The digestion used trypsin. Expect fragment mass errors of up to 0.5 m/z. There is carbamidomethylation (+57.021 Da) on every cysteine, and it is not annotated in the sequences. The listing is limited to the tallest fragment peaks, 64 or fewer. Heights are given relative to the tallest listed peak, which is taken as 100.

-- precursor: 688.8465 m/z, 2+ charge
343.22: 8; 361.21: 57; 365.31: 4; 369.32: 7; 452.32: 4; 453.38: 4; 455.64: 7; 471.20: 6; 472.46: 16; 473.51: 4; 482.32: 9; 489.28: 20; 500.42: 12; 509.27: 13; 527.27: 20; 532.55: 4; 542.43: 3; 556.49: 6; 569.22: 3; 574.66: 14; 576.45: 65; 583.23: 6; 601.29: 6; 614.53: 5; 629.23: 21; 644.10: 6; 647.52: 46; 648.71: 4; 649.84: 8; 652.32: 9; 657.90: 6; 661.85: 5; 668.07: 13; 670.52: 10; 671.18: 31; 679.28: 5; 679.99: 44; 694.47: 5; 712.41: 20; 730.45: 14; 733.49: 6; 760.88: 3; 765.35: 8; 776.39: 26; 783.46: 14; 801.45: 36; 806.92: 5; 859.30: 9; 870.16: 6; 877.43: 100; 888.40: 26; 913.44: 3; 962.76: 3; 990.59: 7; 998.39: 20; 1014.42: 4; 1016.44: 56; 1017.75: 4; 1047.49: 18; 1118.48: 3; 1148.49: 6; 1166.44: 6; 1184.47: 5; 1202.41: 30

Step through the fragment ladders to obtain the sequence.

For the precursor at m/z 688.8465 in charge state 2+, the neutral mass is 1375.678 Da.

From the C-terminus, the y series, with water plus one proton (19.018) as its origin:
y2 361.21: +342.19 = a gap that may be R + W (this step gives no order)
y3 489.28: +128.07 = K/Q
y4 576.45: +87.17 = S
y5 647.52: +71.07 = A
y6 776.39: +128.87 = E
y7 877.43: +101.04 = T
y8 990.59: +113.16 = L/I
y9 1047.49: +56.90 = G
y10 1148.49: +101.00 = T
Delta (MH+ - last y): 228.20 = a gap that may be D + L/I, or E + V, or M + P, or N + N (this step gives no order)

b fragments, read from the N-terminus, starting with one proton (1.007):
b? 500.42: +499.41 = a gap that this step does not resolve
b? 601.29: +100.87 = T
b? 730.45: +129.16 = E
b? 801.45: +71.00 = A
b? 888.40: +86.95 = S
b? 1016.44: +128.04 = K/Q
b? 1202.41: +185.97 = W
From the final b ion to the full peptide (MH+, water subtracted): 156.27 = R

So far the sequence reads (228.20 Da)TGLTEAS(K/Q)WR, with masses in place of the unread parts. L = Leu or Ile.

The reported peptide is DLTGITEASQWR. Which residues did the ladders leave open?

- DL: calculated 228.111, observed 228.20
Whole peptide: calculated 1375.673 Da, measured 1375.678.

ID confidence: 99%
Identified fragments: y2-18 = 343.22 | y2 = 361.21 | b4-18 = 369.32 | y3-18 = 471.20 | b5-18 = 482.32 | y3 = 489.28 | b5 = 500.42 | y10^2 = 574.66 | y4 = 576.45 | b6-18 = 583.23 | b6 = 601.29 | y5-18 = 629.23 | y5 = 647.52 | y5+i = 648.71 | precursor-18^2 = 679.99 | b7-18 = 712.41 | b7 = 730.45 | y6 = 776.39 | b8-18 = 783.46 | b8 = 801.45 | y7 = 877.43 | b9 = 888.40 | y8 = 990.59 | b10-18 = 998.39 | b10 = 1016.44 | y9 = 1047.49 | y10 = 1148.49 | b11-18 = 1184.47 | b11 = 1202.41